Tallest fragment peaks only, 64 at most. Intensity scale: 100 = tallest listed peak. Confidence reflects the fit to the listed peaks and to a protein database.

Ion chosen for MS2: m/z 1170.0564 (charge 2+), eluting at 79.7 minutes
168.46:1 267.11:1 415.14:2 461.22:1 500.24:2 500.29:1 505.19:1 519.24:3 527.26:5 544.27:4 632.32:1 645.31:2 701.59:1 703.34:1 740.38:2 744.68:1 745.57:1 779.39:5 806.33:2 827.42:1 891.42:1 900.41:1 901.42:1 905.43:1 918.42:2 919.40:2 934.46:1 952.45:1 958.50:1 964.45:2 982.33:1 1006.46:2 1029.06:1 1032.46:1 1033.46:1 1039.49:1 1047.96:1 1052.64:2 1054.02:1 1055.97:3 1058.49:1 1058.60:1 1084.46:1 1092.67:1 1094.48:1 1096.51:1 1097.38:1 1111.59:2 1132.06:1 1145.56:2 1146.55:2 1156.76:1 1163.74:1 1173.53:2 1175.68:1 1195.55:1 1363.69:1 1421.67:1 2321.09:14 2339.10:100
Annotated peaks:
519.24	y_5
632.32	y_6 +L
779.39	y_7 +F
1421.67	y_13
544.27	b_5
645.31	b_6 +T
918.42	b_8 +C[+57.0215]L
1032.46	b_9 +N
1145.56	b_10 +L
891.42	y_8-NH3
1054.02	y_19-NH3^2
900.41	b_8-H2O
901.42	b_8-NH3
2339.10	prec
1033.46	b_9 M+1
1146.55	b_10 M+1
Best match: TNQSLTC[+57.0215]LNLTANEFLDEGAK
Match confidence: highly likely, 90%
Close rivals: none in contention
Mods: carbamidomethylation on C7
Calculated mass: 2338.1111 Da
Precursor mass error: -5.5 ppm
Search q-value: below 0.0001
Protein match: NACHT domain-containing protein (A0A3Q1MRD1)
Protein's organism: Bos taurus
Neutral mass: 2338.098 Da
Residues the ladder does not order: T1-L5, C7-L8, T11-E14, D17-K21

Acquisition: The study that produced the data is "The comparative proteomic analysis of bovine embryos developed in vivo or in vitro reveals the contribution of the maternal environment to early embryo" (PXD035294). Sample species: Bos taurus. The protease here was trypsin. Acquisition instrument: timsTOF.